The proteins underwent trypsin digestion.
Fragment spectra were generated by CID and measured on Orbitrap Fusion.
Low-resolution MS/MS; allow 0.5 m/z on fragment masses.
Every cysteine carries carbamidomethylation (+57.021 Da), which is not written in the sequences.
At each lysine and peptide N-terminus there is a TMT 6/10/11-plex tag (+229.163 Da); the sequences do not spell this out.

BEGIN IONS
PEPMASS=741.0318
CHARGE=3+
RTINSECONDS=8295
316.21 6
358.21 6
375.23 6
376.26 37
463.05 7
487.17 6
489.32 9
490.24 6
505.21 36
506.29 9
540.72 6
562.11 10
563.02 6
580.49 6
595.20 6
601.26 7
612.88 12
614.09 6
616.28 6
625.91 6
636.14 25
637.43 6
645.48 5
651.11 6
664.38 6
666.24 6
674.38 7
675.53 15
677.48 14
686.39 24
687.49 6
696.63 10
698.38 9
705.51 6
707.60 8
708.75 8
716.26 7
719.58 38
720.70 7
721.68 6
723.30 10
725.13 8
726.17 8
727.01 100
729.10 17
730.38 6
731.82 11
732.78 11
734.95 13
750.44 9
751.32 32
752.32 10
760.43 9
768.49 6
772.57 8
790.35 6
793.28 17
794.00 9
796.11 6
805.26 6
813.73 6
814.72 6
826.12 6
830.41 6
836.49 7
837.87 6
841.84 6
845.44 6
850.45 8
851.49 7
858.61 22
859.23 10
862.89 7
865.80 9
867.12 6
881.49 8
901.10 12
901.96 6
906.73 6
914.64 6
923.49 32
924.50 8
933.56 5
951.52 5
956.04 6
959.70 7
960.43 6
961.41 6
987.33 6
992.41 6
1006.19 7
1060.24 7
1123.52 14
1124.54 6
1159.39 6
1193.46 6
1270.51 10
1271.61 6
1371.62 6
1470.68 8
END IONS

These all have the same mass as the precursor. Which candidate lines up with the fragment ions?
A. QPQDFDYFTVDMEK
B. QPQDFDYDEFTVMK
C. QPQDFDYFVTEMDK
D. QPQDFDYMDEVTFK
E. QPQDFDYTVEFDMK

A; QPQDFDYFTVDMEK. A count of matched b and y ions gives 14 for A, 7 for B, 10 for C, 7 for D and 6 for E.

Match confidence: firm
Peaks accounted for:
ion	m/z
y1	376.26
y2	505.21
y4	751.32
y5	850.45
y6	951.52
b4	698.38
b5	845.44
b6	960.43
b7	1123.52
b7^2	562.11
b8	1270.51
b9	1371.62
b9^2	686.39
b10	1470.68
b11^2	793.28
b12^2	859.23
b13^2	923.49
b9-18^2	677.48
b10-18^2	727.01
b8^2 or y3	636.14
p-18^3	734.95
y2 M+1	506.29
y4 M+1	752.32
b7 M+1	1124.54
b8 M+1	1271.61